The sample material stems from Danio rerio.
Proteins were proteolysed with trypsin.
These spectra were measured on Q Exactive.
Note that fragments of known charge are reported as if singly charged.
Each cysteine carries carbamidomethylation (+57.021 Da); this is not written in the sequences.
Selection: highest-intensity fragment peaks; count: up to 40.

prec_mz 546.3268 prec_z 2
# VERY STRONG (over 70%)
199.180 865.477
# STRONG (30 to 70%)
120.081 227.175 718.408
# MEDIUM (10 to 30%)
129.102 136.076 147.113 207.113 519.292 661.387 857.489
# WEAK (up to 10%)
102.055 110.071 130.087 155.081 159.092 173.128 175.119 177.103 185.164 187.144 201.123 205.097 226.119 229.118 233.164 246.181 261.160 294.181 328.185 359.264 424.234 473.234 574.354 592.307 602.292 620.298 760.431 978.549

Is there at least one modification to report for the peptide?
No modification to report.

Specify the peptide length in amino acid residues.
11 residues.

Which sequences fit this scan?
LLFGSSGALVK 99%

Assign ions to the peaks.
120.08 F immonium, 129.10 y1-H2O+, 130.09 y1-NH3+, 147.11 y1+, 177.10 internal-FG-CO, 199.18 a2+, 205.10 internal-FG, 227.18 b2+, 233.16 internal-LF-CO, 246.18 y2+, 261.16 internal-LF, 359.26 y3+, 424.23 y9-H2O++, 574.35 y6+, 661.39 y7+, 718.41 y8+, 865.48 y9+